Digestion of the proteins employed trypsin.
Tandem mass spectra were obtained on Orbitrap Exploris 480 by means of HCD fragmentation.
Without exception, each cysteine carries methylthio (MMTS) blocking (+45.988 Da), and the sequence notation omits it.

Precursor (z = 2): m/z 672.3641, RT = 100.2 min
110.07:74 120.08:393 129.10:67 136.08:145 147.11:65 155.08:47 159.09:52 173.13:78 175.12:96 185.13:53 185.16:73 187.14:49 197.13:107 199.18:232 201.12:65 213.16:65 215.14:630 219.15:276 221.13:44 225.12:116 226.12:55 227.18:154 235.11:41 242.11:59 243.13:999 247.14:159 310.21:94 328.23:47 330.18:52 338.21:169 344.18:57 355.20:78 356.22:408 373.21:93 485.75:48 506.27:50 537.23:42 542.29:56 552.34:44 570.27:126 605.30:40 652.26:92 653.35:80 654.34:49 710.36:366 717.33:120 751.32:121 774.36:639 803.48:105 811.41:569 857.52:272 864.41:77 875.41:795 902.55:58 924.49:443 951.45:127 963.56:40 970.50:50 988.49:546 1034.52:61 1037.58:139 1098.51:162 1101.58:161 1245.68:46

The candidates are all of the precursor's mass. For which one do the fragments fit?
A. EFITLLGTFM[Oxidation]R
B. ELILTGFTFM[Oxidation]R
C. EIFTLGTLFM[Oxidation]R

B
Matches among the b and y ions: 2 for A, 9 for B and 3 for C.

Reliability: 90%
Ions assigned:
120.08  imm F
175.12  y1
199.18  int. LI-28
215.14  a2
225.12  b2-18
227.18  int. LI
243.13  b2
328.23  a3
338.21  b3-18
356.22  b3
485.75  y8-18^2
506.27  y4-64
542.29  y9-18^2
552.34  b5-18
570.27  y4
710.36  y6-64
717.33  y5
774.36  y6
811.41  y7-64
875.41  y7
924.49  y8-64
988.49  y8
1037.58  y9-64
1101.58  y9